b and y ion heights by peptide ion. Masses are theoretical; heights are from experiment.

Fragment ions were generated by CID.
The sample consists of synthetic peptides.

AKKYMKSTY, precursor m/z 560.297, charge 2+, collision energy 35
182.081: 17 (y1+); 200.139: 12 (b2+); 246.152: 1 (b4++); 283.129: 11 (y2+); 315.152: 1 (y5++); 328.234: 6 (b3+); 370.161: 3 (y3+); 375.720: 5 (b6++); 396.683: 5 (y6++); 419.236: 5 (b7++);
460.731: 57 (y7++); 469.760: 100 (b8++); 491.298: 18 (b4+); 498.256: 20 (y4+); 524.778: 29 (y8++); 622.338: 12 (b5+); 629.296: 21 (y5+); 750.433: 17 (b6+); 792.360: 47 (y6+); 837.465: 9 (b7+);
920.455: 68 (y7+); 938.513: 15 (b8+)

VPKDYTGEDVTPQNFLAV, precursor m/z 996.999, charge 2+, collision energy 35
302.207: 1 (y3+); 325.223: 2 (b3+); 440.250: 2 (b4+); 449.276: 1 (y4+); 503.230: 1 (b9++); 563.319: 2 (y5+); 603.288: 6 (b11++); 603.314: 6 (b5+); 691.377: 2 (y6+); 704.361: 7 (b6+);
761.383: 3 (b7+); 788.430: 86 (y7+); 846.399: 15 (b15++); 889.478: 66 (y8+); 890.425: 34 (b8+); 902.941: 34 (b16++); 938.460: 33 (b17++); 947.465: 12 (y17++); 988.546: 4 (y9+); 1005.452: 22 (b9+);
1103.573: 12 (y10+); 1104.521: 66 (b10+); 1205.568: 100 (b11+); 1232.616: 1 (y11+); 1289.637: 6 (y12+); 1302.621: 1 (b12+); 1390.685: 5 (y13+); 1430.680: 5 (b13+); 1544.723: 5 (b14+); 1553.748: 2 (y14+);
1668.775: 1 (y15+); 1691.791: 2 (b15+); 1796.870: 1 (y16+); 1804.875: 1 (b16+); 1875.912: 1 (b17+)

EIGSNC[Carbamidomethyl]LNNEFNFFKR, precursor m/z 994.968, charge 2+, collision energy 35
303.214: 3 (y2+); 387.187: 2 (b4+); 450.282: 11 (y3+); 501.230: 3 (b5+); 551.277: 3 (y8++); 597.351: 15 (y4+); 608.299: 4 (y9++); 661.261: 3 (b6+); 711.394: 29 (y5+); 744.856: 14 (y11++);
774.345: 4 (b7+); 801.878: 15 (y12++); 845.394: 20 (y13++); 858.462: 41 (y6+); 873.904: 100 (y14++); 888.388: 7 (b8+); 930.446: 44 (y15++); 987.505: 20 (y7+); 1002.431: 4 (b9+); 1101.548: 30 (y8+);
1131.474: 5 (b10+); 1215.591: 43 (y9+); 1278.542: 6 (b11+); 1328.675: 22 (y10+); 1392.585: 7 (b12+); 1488.705: 11 (y11+); 1539.653: 4 (b13+); 1602.748: 7 (y12+); 1689.780: 1 (y13+); 1746.802: 3 (y14+);
1814.817: 4 (b15+)

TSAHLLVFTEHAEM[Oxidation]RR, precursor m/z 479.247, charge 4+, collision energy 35
166.114: 1 (y2++); 175.119: 4 (y1+); 189.087: 4 (b2+); 199.095: 2 (b4++); 203.104: 1 (y4+++); 239.631: 12 (y3++); 255.637: 2 (b5++); 260.124: 1 (b3+); 272.470: 4 (y6+++); 304.153: 1 (y4++);
312.179: 9 (b6++); 315.484: 1 (y7+++); 331.220: 2 (y2+); 339.671: 4 (y5++); 349.166: 8 (y8+++); 361.713: 7 (b7++); 397.183: 7 (b4+); 398.189: 44 (y9+++); 408.201: 15 (y6++); 412.884: 7 (b11+++);
431.212: 13 (y10+++); 435.248: 10 (b8++); 436.563: 4 (b12+++); 468.907: 4 (y11+++); 472.722: 49 (y7++); 479.577: 1 (b13+++); 506.601: 5 (y12+++); 510.267: 5 (b5+); 523.246: 60 (y8++); 528.589: 2 (b14+++);
550.293: 4 (b10++); 552.288: 24 (y13+++); 580.623: 6 (b15+++); 596.780: 100 (y9++); 607.298: 1 (y4+); 618.822: 5 (b11++); 623.351: 17 (b6+); 646.314: 46 (y10++); 654.341: 2 (b12++); 678.335: 1 (y5+);
702.856: 12 (y11++); 718.862: 11 (b13++); 722.420: 14 (b7+); 759.398: 7 (y12++); 792.380: 1 (b14++); 815.394: 1 (y6+); 827.928: 1 (y13++); 863.446: 1 (y14++); 869.488: 1 (b8+); 870.430: 1 (b15++);
906.962: 1 (y15++); 970.536: 1 (b9+); 1099.578: 1 (b10+)

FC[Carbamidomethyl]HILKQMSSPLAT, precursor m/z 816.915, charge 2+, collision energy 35
304.187: 1 (y3+); 308.106: 1 (b2+); 401.239: 11 (y4+); 445.165: 6 (b3+); 464.247: 1 (b7++); 488.271: 4 (y5+); 538.294: 1 (y10++); 558.249: 8 (b4+); 573.283: 1 (b9++); 575.304: 2 (y6+);
616.799: 3 (b10++); 663.366: 7 (y12++); 665.326: 3 (b11++); 671.333: 12 (b5+); 706.344: 2 (y7+); 721.868: 27 (b12++); 743.381: 11 (y13++); 757.386: 100 (b13++); 799.428: 26 (b6+); 834.403: 2 (y8+);
927.487: 3 (b7+); 962.498: 7 (y9+); 1058.527: 11 (b8+); 1075.582: 9 (y10+); 1145.559: 9 (b9+); 1188.666: 3 (y11+); 1232.591: 18 (b10+); 1325.725: 2 (y12+); 1329.644: 1 (b11+); 1442.728: 1 (b12+);
1485.755: 1 (y13+); 1513.765: 1 (b13+)

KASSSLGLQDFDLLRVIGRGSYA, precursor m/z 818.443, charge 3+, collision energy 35
231.121: 1 (b5++); 253.118: 2 (y2+); 277.140: 1 (y5++); 287.171: 2 (b3+); 316.174: 2 (b7++); 340.150: 4 (y3+); 362.193: 1 (y7++); 374.203: 3 (b4+); 397.172: 2 (y4+); 461.235: 3 (b5+);
494.259: 2 (b10++); 546.320: 6 (y10++); 553.273: 3 (y5+); 574.320: 6 (b6+); 602.862: 59 (y11++); 610.294: 7 (y6+); 625.307: 3 (b12++); 631.341: 4 (b7+); 660.375: 7 (y12++); 681.849: 7 (b13++);
723.378: 9 (y7+); 733.909: 82 (y13++); 738.391: 10 (b14++); 744.425: 14 (b8+); 791.423: 23 (y14++); 822.447: 3 (y8+); 855.452: 16 (y15++); 865.975: 5 (b16++); 872.484: 3 (b9+); 911.994: 11 (y16++);
922.517: 6 (b17++); 940.505: 100 (y17++); 951.028: 2 (b18++); 978.548: 3 (y9+); 987.511: 18 (b10+); 997.047: 47 (y18++); 1040.563: 42 (y19++); 1057.589: 4 (b20++); 1084.079: 35 (y20++); 1091.632: 4 (y10+);
1101.105: 3 (b21++); 1127.595: 90 (y21++); 1134.579: 4 (b11+); 1163.114: 100 (y22++); 1182.637: 3 (b22++); 1204.716: 7 (y11+); 1249.606: 11 (b12+); 1319.743: 2 (y12+); 1362.690: 1 (b13+); 1466.811: 1 (y13+);
1475.774: 1 (b14+); 1709.897: 1 (y15+)